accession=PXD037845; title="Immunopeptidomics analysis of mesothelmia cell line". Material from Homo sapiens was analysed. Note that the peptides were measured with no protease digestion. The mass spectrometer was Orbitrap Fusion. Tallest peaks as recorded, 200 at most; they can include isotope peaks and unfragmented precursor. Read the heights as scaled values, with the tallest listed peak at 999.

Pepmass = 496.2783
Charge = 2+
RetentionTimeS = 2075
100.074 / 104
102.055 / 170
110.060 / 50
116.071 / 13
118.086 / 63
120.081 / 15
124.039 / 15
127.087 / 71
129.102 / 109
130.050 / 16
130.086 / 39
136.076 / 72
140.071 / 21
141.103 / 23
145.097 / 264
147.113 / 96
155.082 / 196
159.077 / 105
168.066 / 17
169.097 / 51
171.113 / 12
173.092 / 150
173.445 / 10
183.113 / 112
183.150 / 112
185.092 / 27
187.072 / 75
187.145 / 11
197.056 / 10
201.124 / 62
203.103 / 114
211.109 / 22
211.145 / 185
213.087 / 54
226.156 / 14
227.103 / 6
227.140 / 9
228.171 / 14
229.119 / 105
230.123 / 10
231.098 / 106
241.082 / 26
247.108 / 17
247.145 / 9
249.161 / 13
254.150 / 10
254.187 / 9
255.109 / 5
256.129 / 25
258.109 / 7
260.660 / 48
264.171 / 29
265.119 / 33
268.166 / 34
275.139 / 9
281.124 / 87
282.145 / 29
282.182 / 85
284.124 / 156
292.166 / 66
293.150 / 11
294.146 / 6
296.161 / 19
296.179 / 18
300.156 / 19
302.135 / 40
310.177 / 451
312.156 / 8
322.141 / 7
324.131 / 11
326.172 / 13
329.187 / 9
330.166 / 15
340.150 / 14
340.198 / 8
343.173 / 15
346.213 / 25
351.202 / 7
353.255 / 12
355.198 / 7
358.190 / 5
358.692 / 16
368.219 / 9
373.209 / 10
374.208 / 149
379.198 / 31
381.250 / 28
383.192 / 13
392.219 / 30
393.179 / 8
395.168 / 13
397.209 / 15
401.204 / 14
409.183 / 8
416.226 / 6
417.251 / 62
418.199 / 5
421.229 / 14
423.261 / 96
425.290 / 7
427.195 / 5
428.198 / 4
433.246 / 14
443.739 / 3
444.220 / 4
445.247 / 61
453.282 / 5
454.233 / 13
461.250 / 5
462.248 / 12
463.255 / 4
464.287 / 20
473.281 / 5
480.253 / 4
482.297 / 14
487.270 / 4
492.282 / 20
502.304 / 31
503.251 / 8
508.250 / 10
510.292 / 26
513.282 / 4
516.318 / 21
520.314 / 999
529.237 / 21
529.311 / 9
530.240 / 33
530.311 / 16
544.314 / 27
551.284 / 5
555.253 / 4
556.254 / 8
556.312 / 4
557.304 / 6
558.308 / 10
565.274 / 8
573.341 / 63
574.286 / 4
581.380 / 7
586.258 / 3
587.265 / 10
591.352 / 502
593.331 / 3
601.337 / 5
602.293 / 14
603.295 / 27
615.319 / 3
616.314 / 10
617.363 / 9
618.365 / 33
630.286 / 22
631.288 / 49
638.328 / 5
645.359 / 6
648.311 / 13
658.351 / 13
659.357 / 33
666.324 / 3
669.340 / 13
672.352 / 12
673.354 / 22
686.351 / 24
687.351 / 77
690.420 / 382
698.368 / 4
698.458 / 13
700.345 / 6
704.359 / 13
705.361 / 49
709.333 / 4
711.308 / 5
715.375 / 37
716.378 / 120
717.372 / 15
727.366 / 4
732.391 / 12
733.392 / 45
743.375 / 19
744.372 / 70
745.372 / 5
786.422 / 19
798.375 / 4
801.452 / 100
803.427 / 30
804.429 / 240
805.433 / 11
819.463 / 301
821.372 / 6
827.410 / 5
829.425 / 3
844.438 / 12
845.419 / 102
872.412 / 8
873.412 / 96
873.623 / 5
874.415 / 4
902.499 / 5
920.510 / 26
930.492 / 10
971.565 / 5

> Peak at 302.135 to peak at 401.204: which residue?
The spacing of 99.069 matches valine (V), whose residue mass is 99.068.

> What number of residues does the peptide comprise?
9 amino acid residues.

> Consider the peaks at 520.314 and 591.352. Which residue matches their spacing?
The step is 71.038; alanine (A) has residue mass 71.037 and matches it.

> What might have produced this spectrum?
- ATEVAPLYK [firm]

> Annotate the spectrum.
| m/z | ion |
|---|---|
| 147.11 | y1 |
| 310.18 | y2 |
| 423.26 | y3 |
| 520.31 | y4 |
| 260.66 | y4++ |
| 591.35 | y5 |
| 296.18 | y5++ |
| 690.42 | y6 |
| 819.46 | y7 |
| 920.51 | y8 |
| 173.09 | b2 |
| 302.14 | b3 |
| 401.20 | b4 |
| 129.10 | y1-H2O |
| 130.09 | y1-NH3 |
| 292.17 | y2-H2O |
| 293.15 | y2-NH3 |
| 502.30 | y4-H2O |
| 801.45 | y7-H2O |
| 902.50 | y8-H2O |
| 155.08 | b2-H2O |
| 284.12 | b3-H2O |
| 383.19 | b4-H2O |
| 454.23 | b5-H2O |
| 551.28 | b6-H2O |
| 145.10 | a2 |
| 373.21 | a4 |
| 487.27 | precursor-H2O++ |
| 141.10 | int(AP-CO) |
| 169.10 | int(AP) |
| 171.11 | int(VA) |
| 183.15 | int(PL-CO) |
| 201.12 | int(EV-CO) |
| 203.10 | int(TE-CO) |
| 211.11 | int(EV-H2O) |
| 211.15 | int(PL) |
| 213.09 | int(TE-H2O) |
| 229.12 | int(EV) |
| 231.10 | int(TE) |
| 268.17 | int(VAP) |
| 282.15 | int(EVA-H2O) |
| 282.18 | int(APL) |
| 300.16 | int(EVA) |
| 312.16 | int(TEV-H2O) |
| 330.17 | int(TEV) |
| 374.21 | int(PLY) |
| 381.25 | int(VAPL) |
| 397.21 | int(EVAP) |
| 445.25 | int(APLY) |
| 102.06 | immonium E |
| 136.08 | immonium Y |
| 230.12 | int(EV) isotope |
Likely interfering peptide: GEADRTLEV (2+), giving y1 118.09, b2 187.07, b3 258.11, b5 529.24, y5 617.36, b6 630.29, y6 732.39, b7 743.38, y7 803.43, b8 872.41